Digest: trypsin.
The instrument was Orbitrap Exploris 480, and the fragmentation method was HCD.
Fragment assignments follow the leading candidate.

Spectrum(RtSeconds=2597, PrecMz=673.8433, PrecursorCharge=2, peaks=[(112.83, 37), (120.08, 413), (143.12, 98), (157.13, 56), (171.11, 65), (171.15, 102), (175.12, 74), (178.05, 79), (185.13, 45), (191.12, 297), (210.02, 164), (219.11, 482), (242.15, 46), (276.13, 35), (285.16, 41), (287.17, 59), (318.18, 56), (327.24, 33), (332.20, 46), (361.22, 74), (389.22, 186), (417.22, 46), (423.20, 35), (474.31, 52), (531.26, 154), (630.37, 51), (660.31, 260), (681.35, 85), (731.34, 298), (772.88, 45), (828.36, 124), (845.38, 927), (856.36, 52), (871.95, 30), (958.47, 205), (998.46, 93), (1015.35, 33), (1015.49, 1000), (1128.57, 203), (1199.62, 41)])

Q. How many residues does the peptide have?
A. It has 12 residues.

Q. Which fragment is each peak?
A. 120.08 imm F, 143.12 internal IG-CO, 157.13 internal AI-CO, 171.11 internal IG, 175.12 y1, 185.13 internal AI, 191.12 a2, 219.11 b2, 242.15 internal AIG, 285.16 internal GIN, 332.20 b3, 361.22 a4, 389.22 b4, 417.22 y3, 423.20 y7++, 531.26 y4, 660.31 y5, 731.34 y6, 828.36 y7-NH3, 845.38 y7, 958.47 y8, 998.46 y9-NH3, 1015.49 y9, 1128.57 y10, 1199.62 y11

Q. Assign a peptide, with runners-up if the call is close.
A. FAIGINAENNQR
ID confidence: very strong
Alternative assignments: none

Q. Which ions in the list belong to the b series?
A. b2, b3 and b4.

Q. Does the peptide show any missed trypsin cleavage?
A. No missed sites.

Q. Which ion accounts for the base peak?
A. Identity of m/z 1015.49: y9 - the last 9 residues (GINAENNQR), charge 1+.

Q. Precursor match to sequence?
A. The m/z calculates to 673.8442, so the error is -1.3 ppm.